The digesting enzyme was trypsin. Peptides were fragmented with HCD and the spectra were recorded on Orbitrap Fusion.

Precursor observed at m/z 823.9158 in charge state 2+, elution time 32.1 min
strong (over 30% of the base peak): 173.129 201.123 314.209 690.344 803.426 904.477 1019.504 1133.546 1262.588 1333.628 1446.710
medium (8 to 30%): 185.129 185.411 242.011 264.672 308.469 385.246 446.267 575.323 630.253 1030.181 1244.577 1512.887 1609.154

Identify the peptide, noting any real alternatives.
1. SILAENDTLDEATVR | 99%

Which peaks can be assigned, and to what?
173.13  a2
185.13  int. LA
201.12  b2
314.21  b3
385.25  b4
690.34  y6
803.43  y7
904.48  y8
1019.50  y9
1133.55  y10
1244.58  y11-H2O
1262.59  y11
1333.63  y12
1446.71  y13

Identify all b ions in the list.
b2, b3 and b4.

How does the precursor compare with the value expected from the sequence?
Since the calculated m/z is 823.9152, the error works out to +0.7 ppm.

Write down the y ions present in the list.
y6, y7, y8, y9, y10, y11, y12 and y13.